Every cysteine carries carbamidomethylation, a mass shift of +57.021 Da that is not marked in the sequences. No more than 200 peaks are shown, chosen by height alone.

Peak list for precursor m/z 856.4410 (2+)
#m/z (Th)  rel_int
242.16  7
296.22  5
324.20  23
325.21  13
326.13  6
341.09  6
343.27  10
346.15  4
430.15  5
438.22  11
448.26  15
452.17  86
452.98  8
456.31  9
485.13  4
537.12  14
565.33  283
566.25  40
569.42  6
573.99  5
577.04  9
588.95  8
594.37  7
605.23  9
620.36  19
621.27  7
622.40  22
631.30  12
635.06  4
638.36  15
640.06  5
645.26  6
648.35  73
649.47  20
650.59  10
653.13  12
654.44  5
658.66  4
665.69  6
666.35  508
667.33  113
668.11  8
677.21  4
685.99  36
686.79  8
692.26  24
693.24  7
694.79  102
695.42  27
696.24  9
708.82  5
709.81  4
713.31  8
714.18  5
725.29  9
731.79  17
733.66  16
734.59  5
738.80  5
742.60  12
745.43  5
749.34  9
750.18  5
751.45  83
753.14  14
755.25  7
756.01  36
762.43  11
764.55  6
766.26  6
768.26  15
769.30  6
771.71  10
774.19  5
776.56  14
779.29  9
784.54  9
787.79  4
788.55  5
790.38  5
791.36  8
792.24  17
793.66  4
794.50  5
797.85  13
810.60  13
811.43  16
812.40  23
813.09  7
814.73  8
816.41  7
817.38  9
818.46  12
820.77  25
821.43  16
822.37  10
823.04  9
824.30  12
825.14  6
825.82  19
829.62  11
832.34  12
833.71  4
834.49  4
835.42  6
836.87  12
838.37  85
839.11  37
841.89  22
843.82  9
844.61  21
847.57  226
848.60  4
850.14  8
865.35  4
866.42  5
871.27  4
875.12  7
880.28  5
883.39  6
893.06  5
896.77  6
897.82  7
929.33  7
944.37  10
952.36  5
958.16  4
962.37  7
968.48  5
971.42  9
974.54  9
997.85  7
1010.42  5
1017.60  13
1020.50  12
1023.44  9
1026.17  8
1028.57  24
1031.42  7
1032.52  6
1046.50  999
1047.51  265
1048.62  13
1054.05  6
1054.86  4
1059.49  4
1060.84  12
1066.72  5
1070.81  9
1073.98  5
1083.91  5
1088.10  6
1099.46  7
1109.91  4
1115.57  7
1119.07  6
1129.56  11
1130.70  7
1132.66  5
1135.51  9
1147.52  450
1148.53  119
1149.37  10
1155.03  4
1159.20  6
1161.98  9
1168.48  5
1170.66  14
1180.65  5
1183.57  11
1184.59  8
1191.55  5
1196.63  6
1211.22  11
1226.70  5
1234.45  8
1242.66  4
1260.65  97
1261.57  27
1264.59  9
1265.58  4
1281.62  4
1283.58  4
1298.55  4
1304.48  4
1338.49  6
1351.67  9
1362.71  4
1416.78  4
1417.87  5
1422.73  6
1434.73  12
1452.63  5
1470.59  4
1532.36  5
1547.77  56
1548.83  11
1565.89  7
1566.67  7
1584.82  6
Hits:
* (pyro)-QVIQLTPQEDESTLK (confidence 99%)
PTMs: cyclisation to pyroglutamate on the N-terminus
Monoisotopic mass: 1710.8676 Da
Precursor error: -0.1 ppm
Backbone bonds with an ion: 6 of 14
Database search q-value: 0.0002
From protein: Ecotin (eco, Q8XE46)
Taxon: Escherichia coli
Measured neutral mass: 1710.867 Da
Fragment assignments: 1046.50 y9, 666.35 b6, 1147.52 y10, 565.33 b5, 1047.51 y9 isotope, 847.57 precursor-H2O²⁺, 1148.53 y10 isotope, 667.33 b6 isotope, 694.79 y12²⁺, 1260.65 y11, 452.17 b4, 751.45 y13²⁺, 648.35 b6-H2O, 1547.77 b14-H2O, 566.25 b5 isotope, 685.99 y12-H2O²⁺, 1261.57 y11 isotope, 692.26 y6, 1028.57 y9-H2O, 324.20 b3, 1548.83 b14-H2O isotope, 452.98 b4 isotope, 693.24 y6 isotope

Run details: The analysed material came from Escherichia coli. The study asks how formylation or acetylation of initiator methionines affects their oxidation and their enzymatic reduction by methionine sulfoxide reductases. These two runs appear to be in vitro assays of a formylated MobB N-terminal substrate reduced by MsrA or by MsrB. Enzymatic digestion was performed using trypsin. Fragmentation mode: CID. Fragment tolerance: 0.5 m/z.